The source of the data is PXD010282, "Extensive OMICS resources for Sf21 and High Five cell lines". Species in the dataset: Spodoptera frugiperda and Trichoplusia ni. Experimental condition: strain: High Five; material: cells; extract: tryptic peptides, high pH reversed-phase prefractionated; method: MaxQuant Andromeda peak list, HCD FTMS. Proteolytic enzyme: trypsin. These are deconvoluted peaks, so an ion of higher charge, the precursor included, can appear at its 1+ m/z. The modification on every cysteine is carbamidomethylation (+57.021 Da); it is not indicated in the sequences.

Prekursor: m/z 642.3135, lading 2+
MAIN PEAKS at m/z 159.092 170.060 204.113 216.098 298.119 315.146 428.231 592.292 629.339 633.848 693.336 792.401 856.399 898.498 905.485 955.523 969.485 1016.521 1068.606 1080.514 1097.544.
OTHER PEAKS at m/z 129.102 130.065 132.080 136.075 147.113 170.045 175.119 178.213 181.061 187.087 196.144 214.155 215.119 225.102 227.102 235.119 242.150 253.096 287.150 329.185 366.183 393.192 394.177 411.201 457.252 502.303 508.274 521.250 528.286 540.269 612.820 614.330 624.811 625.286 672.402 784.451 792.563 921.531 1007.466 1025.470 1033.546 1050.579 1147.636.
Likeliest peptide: WQLYTAQAM(ox)R [very strong, 99%]
Modifications: oxidation on M9; Monoisotopic mass: 1282.6128 Da; Matched intensity: 62%; Cleavages seen: 8 of 9; Order taken from the database: A8-M9
What each peak is:
Imm-Y: 136.075
Imm-W: 159.092
y1: 175.119
int. QL-CO: 214.155
int. QL: 242.150
a2: 287.150
b2-NH3: 298.119
b2: 315.146
y3: 393.192
b3-NH3: 411.201
b3: 428.231
y4-CH4SO: 457.252
y4: 521.250
y5-CH4SO: 528.286
y9-H2O^2: 540.269
y5: 592.292
y6-CH4SO: 629.339
y6: 693.336
y7-CH4SO: 792.401
y7: 856.399
y8-CH4SO: 905.485
y8: 969.485
y9-CH4SO: 1033.546
y9-NH3: 1080.514
y9: 1097.544